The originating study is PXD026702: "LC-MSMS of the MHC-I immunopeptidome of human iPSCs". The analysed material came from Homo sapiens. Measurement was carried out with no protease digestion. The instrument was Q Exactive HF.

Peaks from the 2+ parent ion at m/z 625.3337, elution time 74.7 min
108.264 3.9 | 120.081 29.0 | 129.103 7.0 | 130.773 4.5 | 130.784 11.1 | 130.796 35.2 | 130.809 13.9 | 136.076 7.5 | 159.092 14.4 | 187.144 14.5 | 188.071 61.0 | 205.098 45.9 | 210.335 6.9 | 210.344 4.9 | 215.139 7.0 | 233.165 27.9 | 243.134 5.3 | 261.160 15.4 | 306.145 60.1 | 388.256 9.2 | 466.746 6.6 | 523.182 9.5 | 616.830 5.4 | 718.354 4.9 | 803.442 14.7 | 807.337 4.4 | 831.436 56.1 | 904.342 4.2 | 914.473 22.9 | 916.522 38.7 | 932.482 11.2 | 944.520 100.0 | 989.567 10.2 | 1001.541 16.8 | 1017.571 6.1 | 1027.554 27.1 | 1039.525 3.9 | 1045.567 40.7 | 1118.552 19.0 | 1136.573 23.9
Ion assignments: 944.520 (b(8)), 306.145 (y(2)), 831.436 (b(7)), 205.098 (y(1)), 1045.567 (b(9)), 916.522 (a(8)), 1027.554 (b(9)-H2O), 1136.573 (y(9)), 803.442 (a(7)), 187.144 (LT-CO internal), 159.092 (imm W), 136.076 (imm Y), 215.139 (LT internal), 1017.571 (a(9)), 718.354 (PYRDSV internal), 1039.525 (y(8))
Best match: IPYRDSVLTW, high
Precursor error: +2.1 ppm
Backbone bonds with an ion: 5 of 9
Neutral mass: 1248.653 Da
Order taken from the database: Y3-V7